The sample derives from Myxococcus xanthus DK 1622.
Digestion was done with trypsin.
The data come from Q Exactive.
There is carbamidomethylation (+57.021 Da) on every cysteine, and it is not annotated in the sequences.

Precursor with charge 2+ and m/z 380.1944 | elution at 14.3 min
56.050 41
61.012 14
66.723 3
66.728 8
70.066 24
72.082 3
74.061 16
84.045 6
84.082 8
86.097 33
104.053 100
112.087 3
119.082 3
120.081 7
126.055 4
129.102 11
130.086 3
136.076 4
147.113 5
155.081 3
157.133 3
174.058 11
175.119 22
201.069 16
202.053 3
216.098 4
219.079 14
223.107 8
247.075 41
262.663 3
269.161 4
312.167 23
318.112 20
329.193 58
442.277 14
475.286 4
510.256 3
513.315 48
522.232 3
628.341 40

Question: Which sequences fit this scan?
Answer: MDALPGR
Probability: 0.99

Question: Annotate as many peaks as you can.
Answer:
104.053: M immonium
329.193: y3
513.315: y5
247.075: b2
628.341: y6
86.097: L/I immonium
70.066: P immonium
312.167: y3-NH3
175.119: y1
318.112: b3
219.079: a2
442.277: y4
112.087: R-NH3 immonium
155.081: internal PG

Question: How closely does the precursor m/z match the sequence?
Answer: Since the calculated m/z is 380.1945, the error works out to -0.3 ppm.